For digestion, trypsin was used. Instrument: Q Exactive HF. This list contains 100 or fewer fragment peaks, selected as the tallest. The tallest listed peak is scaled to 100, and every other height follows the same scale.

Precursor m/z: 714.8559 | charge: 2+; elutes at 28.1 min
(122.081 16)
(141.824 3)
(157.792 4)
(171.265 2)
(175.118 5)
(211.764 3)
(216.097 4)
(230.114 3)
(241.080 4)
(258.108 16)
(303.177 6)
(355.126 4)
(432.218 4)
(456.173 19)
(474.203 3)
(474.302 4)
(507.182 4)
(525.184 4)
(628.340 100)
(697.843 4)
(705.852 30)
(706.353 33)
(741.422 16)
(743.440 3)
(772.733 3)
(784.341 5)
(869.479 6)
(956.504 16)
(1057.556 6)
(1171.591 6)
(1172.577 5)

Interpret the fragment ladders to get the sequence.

Neutral mass 1427.697 Da (precursor m/z 714.8559, 2+).

y ladder (C-terminus first), start = water + proton (19.018):
y1 175.118: +156.100 = R
y2 303.177: +128.059 = Q
y3 432.218: +129.041 = E
y5 628.340: +196.122 = a gap consistent with P + V
y6 741.422: +113.082 = L/I
y7 869.479: +128.057 = Q
y8 956.504: +87.025 = S
y9 1057.556: +101.052 = T
y10 1171.591: +114.035 = N
From the last y ion to the intact peptide (MH+): 257.11 = a gap consistent with A + W, or E + Q

That gives (257.11 Da)NTSQL(196.122 Da)EQR; these steps do not settle the rest. Leu and Ile weigh the same, so both are written L.

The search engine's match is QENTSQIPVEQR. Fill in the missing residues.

257.11: QE, 257.101 by calculation
196.122: PV, 196.121 by calculation
The peptide's calculated mass is 1427.700 Da.

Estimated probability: 99%
Identified fragments: 628.340 y(5), 706.353 precursor-H2O++ 13C, 705.852 precursor-H2O++, 456.173 b(4)-NH3, 956.504 y(8), 258.108 b(2), 741.422 y(6), 303.177 y(2), 869.479 y(7), 1171.591 y(10), 1057.556 y(9), 784.341 b(7)-NH3, 175.118 y(1), 241.080 b(2)-NH3, 355.126 b(3)-NH3, 216.097 NT internal, 432.218 y(3), 230.114 a(2)